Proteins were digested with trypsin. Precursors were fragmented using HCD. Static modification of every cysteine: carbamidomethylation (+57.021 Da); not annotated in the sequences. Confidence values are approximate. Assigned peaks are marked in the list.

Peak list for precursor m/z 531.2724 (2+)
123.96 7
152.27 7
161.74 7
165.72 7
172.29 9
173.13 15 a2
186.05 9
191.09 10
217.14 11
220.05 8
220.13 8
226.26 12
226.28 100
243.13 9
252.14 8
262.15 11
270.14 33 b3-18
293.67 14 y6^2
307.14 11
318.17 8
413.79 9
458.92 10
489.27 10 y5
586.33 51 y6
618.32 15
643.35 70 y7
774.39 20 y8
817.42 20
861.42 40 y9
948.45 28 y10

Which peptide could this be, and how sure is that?
LSSMGPGGVTR
Reliability: 99%
Close rivals: nothing close

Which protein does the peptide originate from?
DNA-directed RNA polymerase subunit beta N-terminal section (rpoB1, Q8HTL6, Chlamydomonas reinhardtii), residues 612 to 622.

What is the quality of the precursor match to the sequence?
Referenced to the computed m/z of 531.2740, the error is -3.1 ppm.

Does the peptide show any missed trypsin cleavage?
Missed sites: 0.